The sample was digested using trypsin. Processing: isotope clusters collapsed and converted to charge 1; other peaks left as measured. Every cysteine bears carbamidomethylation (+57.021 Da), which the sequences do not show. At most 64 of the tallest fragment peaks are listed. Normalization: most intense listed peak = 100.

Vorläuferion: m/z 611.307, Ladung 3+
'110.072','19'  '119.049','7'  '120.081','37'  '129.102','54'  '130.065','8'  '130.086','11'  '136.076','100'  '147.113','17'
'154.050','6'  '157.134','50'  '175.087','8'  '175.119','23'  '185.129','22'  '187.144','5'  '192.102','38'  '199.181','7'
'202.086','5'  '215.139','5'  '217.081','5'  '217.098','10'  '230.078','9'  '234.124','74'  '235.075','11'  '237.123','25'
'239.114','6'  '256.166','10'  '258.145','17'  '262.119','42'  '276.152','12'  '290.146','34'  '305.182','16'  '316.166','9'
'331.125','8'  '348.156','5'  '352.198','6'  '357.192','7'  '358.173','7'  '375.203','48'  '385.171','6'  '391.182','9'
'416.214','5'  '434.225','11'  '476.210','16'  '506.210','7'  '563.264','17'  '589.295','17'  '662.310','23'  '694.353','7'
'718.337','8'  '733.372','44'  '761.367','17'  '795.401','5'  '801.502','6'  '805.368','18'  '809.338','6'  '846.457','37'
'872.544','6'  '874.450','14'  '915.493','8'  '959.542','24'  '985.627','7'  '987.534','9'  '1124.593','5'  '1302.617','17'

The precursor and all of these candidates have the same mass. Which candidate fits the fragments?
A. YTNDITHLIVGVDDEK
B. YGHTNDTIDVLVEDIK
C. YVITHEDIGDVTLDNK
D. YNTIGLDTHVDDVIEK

YTNDITHLIVGVDDEK, listed as A.

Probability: 99%
Peak identities: 110.072 (imm(H)); 129.102 (y(1)-18); 130.086 (y(1)-17); 136.076 (imm(Y)); 147.113 (y(1)); 237.123 (a(2)); 256.166 (VGV internal); 258.145 (y(2)-18); 276.152 (y(2)); 331.125 (TND internal); 352.198 (ITH internal); 391.182 (y(3)); 506.210 (y(4)); 761.367 (y(7)); 874.450 (y(8)); 987.534 (y(9)); 1124.593 (y(10))